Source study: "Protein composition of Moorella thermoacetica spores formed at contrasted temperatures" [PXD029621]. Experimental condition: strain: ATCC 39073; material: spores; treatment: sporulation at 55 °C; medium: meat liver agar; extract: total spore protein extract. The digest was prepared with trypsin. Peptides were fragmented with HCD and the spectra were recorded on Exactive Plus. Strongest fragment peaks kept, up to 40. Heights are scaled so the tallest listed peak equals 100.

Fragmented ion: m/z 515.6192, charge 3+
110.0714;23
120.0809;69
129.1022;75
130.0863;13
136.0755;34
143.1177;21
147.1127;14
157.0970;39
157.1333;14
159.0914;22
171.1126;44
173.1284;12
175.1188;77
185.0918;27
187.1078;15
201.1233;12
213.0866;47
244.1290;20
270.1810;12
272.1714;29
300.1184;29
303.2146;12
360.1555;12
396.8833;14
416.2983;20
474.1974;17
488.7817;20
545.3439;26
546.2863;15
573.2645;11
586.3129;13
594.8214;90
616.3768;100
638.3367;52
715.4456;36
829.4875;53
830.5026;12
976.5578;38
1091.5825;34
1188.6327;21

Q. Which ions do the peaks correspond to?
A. y1+ +R = 175.1188, y2+ +K = 303.2146, y3+ +L = 416.2983, y4+ +E = 545.3439, y5+ +A = 616.3768, y6+ +V = 715.4456, y7+ +N = 829.4875, y8+ +F = 976.5578, y8++ = 488.7817, y9+ +D = 1091.5825, y10+ +P = 1188.6327, y10++ = 594.8214, y11++ +S = 638.3367, b2+ +LG = 171.1126, b3+ +V = 270.1810, y10-NH3++ = 586.3129, a2+ = 143.1177, internal-GV-CO = 129.1022, internal-GV = 157.0970, internal-SP = 185.0918, internal-VS = 187.1078, internal-PD = 213.0866, internal-GVS = 244.1290, internal-SPD = 300.1184, internal-PDF = 360.1555, internal-PDFN = 474.1974, internal-PDFNV = 573.2645, Imm-F = 120.0809

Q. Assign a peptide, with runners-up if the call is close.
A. LGVSPDFNVAELKR, probability 0.99

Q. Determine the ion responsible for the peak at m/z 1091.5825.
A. That's y9+ at m/z 1091.5825, in other words the last 9 residues (DFNVAELKR), charge 1+.

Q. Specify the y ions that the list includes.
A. y1, y2, y3, y4, y5, y6, y7, y8, y9, y10 and y11.

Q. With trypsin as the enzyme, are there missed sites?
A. The enzyme failed to cut after K13, giving a count of 1.